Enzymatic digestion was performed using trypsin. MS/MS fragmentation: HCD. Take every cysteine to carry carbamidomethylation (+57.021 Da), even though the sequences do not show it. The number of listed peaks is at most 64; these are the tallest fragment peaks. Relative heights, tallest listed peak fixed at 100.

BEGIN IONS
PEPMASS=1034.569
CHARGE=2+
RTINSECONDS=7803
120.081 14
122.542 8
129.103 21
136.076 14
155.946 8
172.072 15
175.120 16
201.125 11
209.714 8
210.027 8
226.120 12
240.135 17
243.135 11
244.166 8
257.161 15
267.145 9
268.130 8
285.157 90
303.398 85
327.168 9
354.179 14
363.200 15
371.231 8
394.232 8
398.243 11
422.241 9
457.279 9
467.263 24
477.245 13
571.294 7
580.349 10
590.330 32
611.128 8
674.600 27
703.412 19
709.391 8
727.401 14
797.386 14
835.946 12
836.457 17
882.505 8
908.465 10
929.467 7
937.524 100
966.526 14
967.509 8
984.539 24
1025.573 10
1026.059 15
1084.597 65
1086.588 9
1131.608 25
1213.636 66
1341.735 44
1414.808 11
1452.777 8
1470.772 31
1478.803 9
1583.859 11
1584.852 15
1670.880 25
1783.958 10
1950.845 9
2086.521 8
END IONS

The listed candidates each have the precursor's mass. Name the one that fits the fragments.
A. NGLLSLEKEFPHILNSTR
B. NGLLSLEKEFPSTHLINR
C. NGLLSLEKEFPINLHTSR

A

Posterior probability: 0.99
Ion assignments: F immonium (120.081); b2 (172.072); y1 (175.120); int(LS) (201.125); int(LE) (243.135); a3 (257.161); b3-H2O (267.145); b3-NH3 (268.130); b3 (285.157); y3 (363.200); int(LEK) (371.231); b4 (398.243); b5-H2O (467.263); y4 (477.245); b6-H2O (580.349); y5 (590.330); y6 (703.412); b7-H2O (709.391); b7 (727.401); y14 2+ (835.946); y8 (937.524); b9-H2O (966.526); b9-NH3 (967.509); b9 (984.539); p-H2O 2+ (1025.573); p-NH3 2+ (1026.059); y9 (1084.597); b10 (1131.608); y10 (1213.636); y11 (1341.735); y12-H2O (1452.777); y12 (1470.772); b13 (1478.803); y13 (1583.859); y13 13C (1584.852); y14 (1670.880); y15 (1783.958)